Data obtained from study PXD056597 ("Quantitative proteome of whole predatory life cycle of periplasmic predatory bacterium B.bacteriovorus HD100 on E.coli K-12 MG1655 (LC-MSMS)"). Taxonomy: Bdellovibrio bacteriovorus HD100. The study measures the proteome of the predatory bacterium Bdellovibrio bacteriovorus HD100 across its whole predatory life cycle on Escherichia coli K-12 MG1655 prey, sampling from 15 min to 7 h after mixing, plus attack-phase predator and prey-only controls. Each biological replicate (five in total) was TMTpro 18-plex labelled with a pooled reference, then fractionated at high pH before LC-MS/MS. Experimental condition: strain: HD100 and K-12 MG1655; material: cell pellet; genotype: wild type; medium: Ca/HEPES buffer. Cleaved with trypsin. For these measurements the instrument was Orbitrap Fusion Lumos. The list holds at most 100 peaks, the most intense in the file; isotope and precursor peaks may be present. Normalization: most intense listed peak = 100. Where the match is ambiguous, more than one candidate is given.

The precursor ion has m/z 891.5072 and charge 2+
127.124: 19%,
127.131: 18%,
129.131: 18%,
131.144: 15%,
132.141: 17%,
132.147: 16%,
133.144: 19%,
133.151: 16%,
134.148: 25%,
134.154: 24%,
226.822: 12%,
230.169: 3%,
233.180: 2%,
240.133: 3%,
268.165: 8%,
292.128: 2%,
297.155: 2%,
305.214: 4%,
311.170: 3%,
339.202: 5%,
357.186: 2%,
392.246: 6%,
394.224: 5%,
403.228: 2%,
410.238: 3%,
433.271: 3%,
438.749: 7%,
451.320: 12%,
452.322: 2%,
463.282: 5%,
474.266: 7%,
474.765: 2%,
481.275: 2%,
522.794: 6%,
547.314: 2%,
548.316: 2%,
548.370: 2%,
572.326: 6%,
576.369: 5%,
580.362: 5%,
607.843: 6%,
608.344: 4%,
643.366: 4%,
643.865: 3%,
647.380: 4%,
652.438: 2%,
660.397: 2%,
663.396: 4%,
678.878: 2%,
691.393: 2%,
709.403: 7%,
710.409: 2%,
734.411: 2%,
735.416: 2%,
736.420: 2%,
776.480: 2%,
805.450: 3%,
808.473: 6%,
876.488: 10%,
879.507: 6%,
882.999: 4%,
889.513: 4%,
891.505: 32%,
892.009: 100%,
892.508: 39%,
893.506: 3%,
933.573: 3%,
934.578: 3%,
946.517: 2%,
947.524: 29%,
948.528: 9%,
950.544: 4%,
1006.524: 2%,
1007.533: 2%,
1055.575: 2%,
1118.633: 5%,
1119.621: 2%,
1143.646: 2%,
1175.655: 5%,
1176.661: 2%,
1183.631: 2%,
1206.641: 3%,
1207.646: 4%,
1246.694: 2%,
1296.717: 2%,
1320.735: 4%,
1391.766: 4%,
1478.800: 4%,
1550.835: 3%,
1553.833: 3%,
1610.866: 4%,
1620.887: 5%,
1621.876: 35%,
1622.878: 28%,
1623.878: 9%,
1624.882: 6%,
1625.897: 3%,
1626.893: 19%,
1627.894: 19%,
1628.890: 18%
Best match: [+304.2071]-SALSLDYQLIAGAR (probable, 90%)
Mods: a TMTpro tag on the N-terminus
Explained intensity: 33%
Cleavages seen: 5 of 13
Order taken from the database: D6-R14
Identified fragments:
y9: 1006.52
y10: 1119.62
y11: 1206.64
b1: 392.25
b2: 463.28
b3: 576.37
b4: 663.40
b5: 776.48
y4-NH3: 357.19
b10-NH3: 1391.77
a3: 548.37
precursor-NH3^2: 883.00
precursor^2: 891.51
intact tag: 305.21
reporter ion: 127.12
reporter ion: 127.13
reporter ion: 129.13
reporter ion: 131.14
reporter ion: 132.14
reporter ion: 132.15
reporter ion: 133.14
reporter ion: 133.15
reporter ion: 134.15
reporter ion: 134.15
y11 13C: 1207.65
Likely co-fragmented peptide: [+304.2071]-WGVSAAAPVAAAAAGPAAAVEEK[+304.2071] [z=3] - y1 451.32, b2 548.32, y2 580.36, b3 647.38, y3 709.40, b4 734.41, b5 805.45, y4 808.47, b6 876.49, y5 879.51, b7 947.52, y6 950.54, y8 1118.63, b9 1143.65, y9 1175.66, y10 1246.69